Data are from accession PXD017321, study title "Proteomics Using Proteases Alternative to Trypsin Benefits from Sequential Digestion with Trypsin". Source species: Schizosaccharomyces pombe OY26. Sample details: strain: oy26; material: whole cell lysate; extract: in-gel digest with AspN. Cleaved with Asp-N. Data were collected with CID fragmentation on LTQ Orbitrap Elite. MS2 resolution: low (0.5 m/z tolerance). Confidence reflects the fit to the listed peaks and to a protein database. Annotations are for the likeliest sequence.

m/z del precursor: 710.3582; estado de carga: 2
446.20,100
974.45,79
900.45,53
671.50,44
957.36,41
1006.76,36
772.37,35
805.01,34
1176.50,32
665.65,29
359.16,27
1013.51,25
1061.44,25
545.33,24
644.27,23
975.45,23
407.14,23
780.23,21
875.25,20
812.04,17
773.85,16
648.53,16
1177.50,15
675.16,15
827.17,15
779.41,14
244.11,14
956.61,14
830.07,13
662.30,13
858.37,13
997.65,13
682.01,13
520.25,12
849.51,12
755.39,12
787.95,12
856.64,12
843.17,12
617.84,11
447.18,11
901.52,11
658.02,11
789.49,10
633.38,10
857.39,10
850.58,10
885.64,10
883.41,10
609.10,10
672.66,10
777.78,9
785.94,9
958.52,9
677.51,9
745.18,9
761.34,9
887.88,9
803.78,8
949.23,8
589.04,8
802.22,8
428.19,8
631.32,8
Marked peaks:
359.16	y3
446.20	y4
545.33	y5
644.27	y6
772.37	y7
900.45	y8
1013.51	y9
1176.50	y10
407.14	b3
520.25	b4
974.45	b8
1061.44	b9
428.19	y4-H2O
755.39	y7-NH3
883.41	y8-NH3
631.32	b5-NH3
858.37	b7-NH3
244.11	b2 or y2-H2O
447.18	y4 M+1
901.52	y8 M+1
975.45	b8 M+1
1177.50	y10 M+1
Proposed peptide: DQYLQQVVSPDK
Match probability: 99%
Formula: C62H98N16O22
Calculated mass: 1418.7042 Da
Precursor error: -1.6 ppm
Share of listed intensity explained: 48%
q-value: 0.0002
Protein match: Methylenetetrahydrofolate dehydrogenase [NAD(+)] (mtd1, Q9P786)
Protein's organism: Schizosaccharomyces pombe
Observed mass: 1418.702 Da
Residues the ladder does not order: D1-Q2, P10-K12